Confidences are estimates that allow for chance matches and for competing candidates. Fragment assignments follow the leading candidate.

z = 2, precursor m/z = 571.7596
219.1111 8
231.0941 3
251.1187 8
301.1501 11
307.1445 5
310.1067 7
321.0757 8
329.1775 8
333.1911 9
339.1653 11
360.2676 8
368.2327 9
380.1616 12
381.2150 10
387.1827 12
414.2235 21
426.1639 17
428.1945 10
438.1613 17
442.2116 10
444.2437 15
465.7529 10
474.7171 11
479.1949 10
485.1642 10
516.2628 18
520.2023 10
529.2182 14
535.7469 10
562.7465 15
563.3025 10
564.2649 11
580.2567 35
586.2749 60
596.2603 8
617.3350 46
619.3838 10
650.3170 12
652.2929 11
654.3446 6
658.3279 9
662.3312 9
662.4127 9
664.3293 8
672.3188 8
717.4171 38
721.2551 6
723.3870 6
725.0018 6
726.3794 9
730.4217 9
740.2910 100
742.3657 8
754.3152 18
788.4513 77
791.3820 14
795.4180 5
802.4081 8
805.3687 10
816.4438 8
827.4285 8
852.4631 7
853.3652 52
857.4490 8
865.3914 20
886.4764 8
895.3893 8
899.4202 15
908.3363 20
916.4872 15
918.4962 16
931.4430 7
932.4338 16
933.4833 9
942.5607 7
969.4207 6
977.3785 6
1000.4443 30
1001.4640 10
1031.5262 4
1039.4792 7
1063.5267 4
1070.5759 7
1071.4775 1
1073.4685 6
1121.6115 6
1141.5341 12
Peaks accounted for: 307.1445 is y2 +C[Carbamidomethyl]K | 580.2567 is y4 +C[Carbamidomethyl]L | 740.2910 is y5 +C[Carbamidomethyl] | 853.3652 is y6 +L | 1000.4443 is y7 +F | 1071.4775 is y8 +A
Best hit: AAFLC[Carbamidomethyl]C[Carbamidomethyl]LC[Carbamidomethyl]K
Certainty: 99%
Theoretical neutral mass: 1141.5082 Da; Matched intensity: 18%; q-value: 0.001; Protein match: Serine/threonine-protein phosphatase 2A activator (PTPA, Q15257); Location: 195-203; Organism: Homo sapiens; Termini: one end was not made by the enzyme

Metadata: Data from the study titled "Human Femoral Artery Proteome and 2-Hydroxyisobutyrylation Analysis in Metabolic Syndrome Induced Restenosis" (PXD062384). Origin (species): Homo sapiens. enzyme=trypsin. MS/MS acquired on timsTOF Pro. Note that fragments of known charge are reported as if singly charged.